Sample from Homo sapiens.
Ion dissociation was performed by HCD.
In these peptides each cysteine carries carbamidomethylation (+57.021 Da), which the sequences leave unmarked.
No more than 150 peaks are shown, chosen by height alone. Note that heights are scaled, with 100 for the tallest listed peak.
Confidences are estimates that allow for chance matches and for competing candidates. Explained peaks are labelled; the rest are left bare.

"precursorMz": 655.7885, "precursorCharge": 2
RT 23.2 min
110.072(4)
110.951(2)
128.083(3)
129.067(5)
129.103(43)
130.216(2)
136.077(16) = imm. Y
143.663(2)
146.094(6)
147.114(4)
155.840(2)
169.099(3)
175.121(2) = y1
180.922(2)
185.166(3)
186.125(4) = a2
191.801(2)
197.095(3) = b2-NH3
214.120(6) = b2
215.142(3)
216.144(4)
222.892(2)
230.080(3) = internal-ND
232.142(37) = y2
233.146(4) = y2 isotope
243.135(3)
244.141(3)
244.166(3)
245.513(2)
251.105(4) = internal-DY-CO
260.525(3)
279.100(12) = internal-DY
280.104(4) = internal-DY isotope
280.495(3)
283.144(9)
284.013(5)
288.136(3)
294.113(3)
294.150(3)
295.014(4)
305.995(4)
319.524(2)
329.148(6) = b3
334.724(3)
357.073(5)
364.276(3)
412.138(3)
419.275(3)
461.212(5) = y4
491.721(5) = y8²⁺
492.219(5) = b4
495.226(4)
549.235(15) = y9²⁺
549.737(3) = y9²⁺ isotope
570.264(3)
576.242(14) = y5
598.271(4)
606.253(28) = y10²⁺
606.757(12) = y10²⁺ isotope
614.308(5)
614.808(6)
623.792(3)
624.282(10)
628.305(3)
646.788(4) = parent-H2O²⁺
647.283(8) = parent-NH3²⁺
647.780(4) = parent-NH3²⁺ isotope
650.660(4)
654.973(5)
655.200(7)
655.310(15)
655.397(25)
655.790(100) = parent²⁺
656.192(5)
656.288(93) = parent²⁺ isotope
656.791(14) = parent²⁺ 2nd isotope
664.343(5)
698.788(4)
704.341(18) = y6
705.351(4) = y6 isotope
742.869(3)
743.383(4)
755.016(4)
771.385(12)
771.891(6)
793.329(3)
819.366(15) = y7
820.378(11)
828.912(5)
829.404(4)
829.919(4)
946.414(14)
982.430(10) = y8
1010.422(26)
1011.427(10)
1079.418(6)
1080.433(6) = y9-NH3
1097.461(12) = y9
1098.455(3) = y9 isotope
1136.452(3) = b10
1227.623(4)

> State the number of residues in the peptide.
Peptide length = 11 residues.

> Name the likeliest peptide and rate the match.
VNDYDKDNDGR
Certainty: 99%